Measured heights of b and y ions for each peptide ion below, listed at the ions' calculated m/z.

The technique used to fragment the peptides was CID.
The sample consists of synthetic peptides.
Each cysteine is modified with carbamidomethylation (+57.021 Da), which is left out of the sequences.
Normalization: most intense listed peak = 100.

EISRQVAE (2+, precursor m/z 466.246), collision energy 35
148.060/58 y_1
219.098/100 y_2
243.134/10 b_2
318.166/8 y_3
345.182/3 y_6++
357.201/6 b_6++
392.719/24 b_7++
401.725/6 y_7++
446.225/6 y_4
486.267/1 b_4
602.326/4 y_5
614.326/4 b_5
689.358/37 y_6
713.394/41 b_6
784.431/48 b_7

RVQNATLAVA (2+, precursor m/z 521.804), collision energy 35
189.123/2 y_2
427.746/17 b_8++
477.280/100 b_9++
670.363/1 b_6
783.447/2 b_7
854.484/11 b_8

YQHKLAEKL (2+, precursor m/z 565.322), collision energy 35
260.197/10 y_2
292.129/21 b_2
371.206/3 b_6++
389.239/4 y_3
419.761/25 y_7++
429.188/13 b_3
435.727/3 b_7++
460.277/8 y_4
483.790/3 y_8++
499.775/100 b_8++
557.283/22 b_4
573.361/7 y_5
670.367/8 b_5
701.456/19 y_6
741.404/10 b_6
838.515/62 y_7
870.447/25 b_7

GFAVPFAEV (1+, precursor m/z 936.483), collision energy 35
472.255/1 b_5
562.287/100 y_5
619.324/4 b_6
661.356/8 y_6
690.361/21 b_7
732.393/3 y_7
819.404/44 b_8

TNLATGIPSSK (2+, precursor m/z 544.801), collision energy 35
216.098/27 b_2
321.177/1 y_3
329.182/27 b_3
400.219/23 b_4
418.230/100 y_4
437.256/2 y_9++
494.277/1 y_10++
501.267/15 b_5
531.314/8 y_5
558.288/3 b_6
588.335/39 y_6
671.372/40 b_7
689.383/61 y_7
760.420/57 y_8
855.457/4 b_9
873.504/32 y_9
942.489/2 b_10

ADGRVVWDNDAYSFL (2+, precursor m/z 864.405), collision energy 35
279.170/12 y_2
366.202/13 y_3
400.194/6 b_4
499.262/11 b_5
507.244/1 b_9++
529.266/15 y_4
598.331/69 b_6
600.303/11 y_5
681.807/17 b_12++
715.330/11 y_6
725.323/41 b_13++
742.862/2 y_12++
771.373/7 y_13++
784.410/64 b_7
798.857/100 b_14++
828.886/5 y_14++
829.373/12 y_7
899.437/19 b_8
944.400/15 y_8
1013.480/15 b_9
1128.507/20 b_10
1130.479/64 y_9
1199.544/41 b_11
1229.547/10 y_10
1328.616/3 y_11
1362.607/90 b_12
1449.639/41 b_13

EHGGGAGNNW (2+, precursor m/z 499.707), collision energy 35
205.097/29 y_1
267.109/3 b_2
319.140/15 y_2
324.130/1 b_3
381.152/6 b_4
397.662/12 b_9++
433.183/10 y_3
435.186/4 y_9++
438.173/7 b_5
490.204/100 y_4
509.210/9 b_6
561.242/3 y_5
566.232/6 b_7
618.263/3 y_6
680.275/18 b_8
732.306/4 y_8
794.318/49 b_9

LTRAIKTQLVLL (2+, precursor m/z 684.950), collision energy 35
215.139/4 b_2
342.232/4 b_6++
371.240/8 b_3
392.756/2 b_7++
442.277/14 b_4
456.785/6 b_8++
457.338/8 y_4
499.834/6 y_9++
513.327/12 b_9++
555.361/100 b_5
562.861/36 b_10++
577.885/6 y_10++
585.397/6 y_5
619.403/48 b_11++
628.408/12 y_11++
784.504/4 b_7
814.540/4 y_7
912.562/8 b_8
998.661/2 y_9
1025.647/6 b_9
1124.715/4 b_10

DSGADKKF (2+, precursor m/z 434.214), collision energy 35
166.086/22 y_1
203.066/9 b_2
260.088/4 b_3
287.627/2 b_6++
294.181/8 y_2
304.674/3 y_5++
331.125/7 b_4
333.184/34 y_6++
351.674/5 b_7++
376.701/100 y_7++
422.276/45 y_3
446.152/18 b_5
537.303/10 y_4
574.247/4 b_6
608.340/5 y_5
665.362/19 y_6
702.342/21 b_7

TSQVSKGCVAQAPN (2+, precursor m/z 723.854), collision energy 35
230.114/32 y_2
301.151/8 y_3
416.214/5 b_4
474.234/2 b_9++
500.246/16 y_5
573.782/2 b_11++
599.315/7 y_6
609.301/19 b_12++
629.814/2 y_12++
631.341/4 b_6
657.827/2 b_13++
688.362/2 b_7
816.367/5 y_8
848.393/5 b_8
944.462/3 y_9
947.461/32 b_9
1018.499/18 b_10
1031.494/13 y_10
1146.557/34 b_11
1217.594/100 b_12

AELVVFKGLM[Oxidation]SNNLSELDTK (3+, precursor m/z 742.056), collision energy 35
248.160/3 y_2
314.171/11 b_3
363.187/3 y_3
413.239/14 b_4
476.271/3 y_4
512.308/9 b_5
552.810/6 b_10++
560.778/3 y_10++
596.326/2 b_11++
605.314/4 y_5
634.295/7 y_11++
653.347/3 b_12++
659.376/5 b_6
692.346/33 y_6
710.369/20 b_13++
719.348/6 y_13++
766.911/37 b_14++
783.396/10 y_14++
787.471/4 b_7
805.430/12 y_7
810.427/3 b_15++
856.930/50 y_15++
874.948/4 b_16++
906.464/100 y_16++
919.473/7 y_8
931.490/7 b_17++
955.998/57 y_17++
957.577/21 b_9
989.004/6 b_18++
1012.540/59 y_18++
1033.516/2 y_9
1039.527/5 b_19++
1104.612/4 b_10
1120.548/7 y_10

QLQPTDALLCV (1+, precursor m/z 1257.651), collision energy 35
370.208/1 b_3
504.285/3 y_4
568.309/2 b_5
575.322/2 y_5
683.336/9 b_6
690.349/2 y_6
754.373/12 b_7
867.457/32 b_8
888.450/100 y_8
980.541/73 b_9
1016.508/21 y_9
1140.572/50 b_10